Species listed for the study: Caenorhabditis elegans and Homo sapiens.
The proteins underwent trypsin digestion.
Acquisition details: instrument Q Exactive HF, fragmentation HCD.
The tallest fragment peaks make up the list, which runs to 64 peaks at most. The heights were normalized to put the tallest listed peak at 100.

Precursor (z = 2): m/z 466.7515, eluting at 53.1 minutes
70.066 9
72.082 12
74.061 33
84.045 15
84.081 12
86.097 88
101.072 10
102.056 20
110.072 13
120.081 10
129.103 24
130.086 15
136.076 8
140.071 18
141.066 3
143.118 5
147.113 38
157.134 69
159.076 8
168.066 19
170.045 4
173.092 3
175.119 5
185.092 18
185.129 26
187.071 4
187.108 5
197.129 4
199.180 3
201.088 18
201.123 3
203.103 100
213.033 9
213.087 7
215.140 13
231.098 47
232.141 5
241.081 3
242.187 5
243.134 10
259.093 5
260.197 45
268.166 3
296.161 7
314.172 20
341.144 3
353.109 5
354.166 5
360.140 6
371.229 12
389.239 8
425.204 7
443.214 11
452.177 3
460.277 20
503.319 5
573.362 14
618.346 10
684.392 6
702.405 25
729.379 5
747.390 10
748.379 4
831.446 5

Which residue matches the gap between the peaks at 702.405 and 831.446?
Between the peaks lies a gap of 129.041, matching glutamate (E), for which the residue mass is 129.043.

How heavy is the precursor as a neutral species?
Multiplying (m/z − 1.00728) by 2 gives a neutral mass of 931.488 Da.

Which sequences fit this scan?
TEELAELK (98%)

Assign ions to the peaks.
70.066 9 unknown
72.082 12 unknown
74.061 33 a1
84.045 15 E-H2O immonium
84.081 12 K-NH3 immonium
86.097 88 L/I immonium
101.072 10 unknown
102.056 20 E immonium
110.072 13 unknown
120.081 10 unknown
129.103 24 y1-H2O
130.086 15 y1-NH3
136.076 8 unknown
140.071 18 unknown
141.066 3 unknown
143.118 5 unknown
147.113 38 y1
157.134 69 internal LA-CO
159.076 8 unknown
168.066 19 unknown
170.045 4 unknown
173.092 3 internal AE-CO
175.119 5 unknown
185.092 18 unknown
185.129 26 internal LA
187.071 4 unknown
187.108 5 unknown
197.129 4 unknown
199.180 3 unknown
201.088 18 internal AE
201.123 3 unknown
203.103 100 a2
213.033 9 unknown
213.087 7 b2-H2O
215.140 13 internal EL-CO
231.098 47 b2
232.141 5 unknown
241.081 3 internal EE-H2O
242.187 5 y2-H2O
243.134 10 internal EL
259.093 5 internal EE
260.197 45 y2
268.166 3 unknown
296.161 7 internal ELA-H2O
314.172 20 internal ELA
341.144 3 unknown
353.109 5 unknown
354.166 5 unknown
360.140 6 b3
371.229 12 y3-H2O
389.239 8 y3
425.204 7 unknown
443.214 11 internal EELA
452.177 3 unknown
460.277 20 y4
503.319 5 unknown
573.362 14 y5
618.346 10 unknown
684.392 6 y6-H2O
702.405 25 y6
729.379 5 unknown
747.390 10 unknown
748.379 4 unknown
831.446 5 y7

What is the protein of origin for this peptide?
Pre-mRNA-processing factor 19 (prp-19, Q10051, Caenorhabditis elegans), residues 191 to 198; it is shared, with other genes numbering 1.

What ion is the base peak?
At m/z 203.103: a2, corresponding to the first 2 residues (TE), charge 1+, minus CO.